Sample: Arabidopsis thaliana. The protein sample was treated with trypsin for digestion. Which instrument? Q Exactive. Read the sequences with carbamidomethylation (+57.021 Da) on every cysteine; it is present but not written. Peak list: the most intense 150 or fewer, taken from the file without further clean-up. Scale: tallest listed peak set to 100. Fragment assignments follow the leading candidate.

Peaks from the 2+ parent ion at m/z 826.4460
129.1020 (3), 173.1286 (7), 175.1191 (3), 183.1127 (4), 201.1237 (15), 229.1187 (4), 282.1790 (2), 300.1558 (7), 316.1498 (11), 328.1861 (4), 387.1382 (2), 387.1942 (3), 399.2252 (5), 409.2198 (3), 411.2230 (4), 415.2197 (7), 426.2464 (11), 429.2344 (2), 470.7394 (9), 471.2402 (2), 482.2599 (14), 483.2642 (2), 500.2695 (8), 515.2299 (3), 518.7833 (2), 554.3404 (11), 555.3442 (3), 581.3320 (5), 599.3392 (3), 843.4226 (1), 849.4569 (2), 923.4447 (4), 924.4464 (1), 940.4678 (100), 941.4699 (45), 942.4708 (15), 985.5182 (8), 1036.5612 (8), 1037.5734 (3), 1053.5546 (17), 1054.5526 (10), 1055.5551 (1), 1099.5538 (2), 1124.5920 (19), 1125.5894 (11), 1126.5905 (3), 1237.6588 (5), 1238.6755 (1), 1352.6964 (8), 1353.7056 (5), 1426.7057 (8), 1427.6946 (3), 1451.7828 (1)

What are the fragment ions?
175.1191 [y1 +R], 426.2464 [y4 +PGP], 554.3404 [y5 +K], 843.4226 [y7 +CE], 940.4678 [y8 +P], 470.7394 [y8^2], 1053.5546 [y9 +I], 1124.5920 [y10 +A], 1237.6588 [y11 +L], 1352.6964 [y12 +D], 1451.7828 [y13 +V], 201.1237 [b2 +VT], 415.2197 [b4 +VD], 599.3392 [b6 +LA], 409.2198 [y4-NH3], 923.4447 [y8-NH3], 183.1127 [b2-H2O], 282.1790 [b3-H2O], 581.3320 [b6-H2O], 173.1286 [a2], 229.1187 [int(DL)], 300.1558 [int(DLA)], 316.1498 [int(TVD)], 328.1861 [int(VDL)], 399.2252 [int(VDLA)], 429.2344 [int(TVDL)], 515.2299 [int(PCEK)], 471.2402 [y8^2 13C], 555.3442 [y5 13C], 941.4699 [y8 13C], 942.4708 [y8 13C2], 1054.5526 [y9 13C], 1055.5551 [y9 13C2], 1125.5894 [y10 13C], 1126.5905 [y10 13C2], 1353.7056 [y12 13C]

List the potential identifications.
VTVDLAIPCEKPGPR (very high)
Probable co-eluting peptide: VQPTENPTGMVLPDR/2 at m/z 827.42, with 924.4464 [b9], 985.5182 [y9], 1099.5538 [y10], 1426.7057 [y13]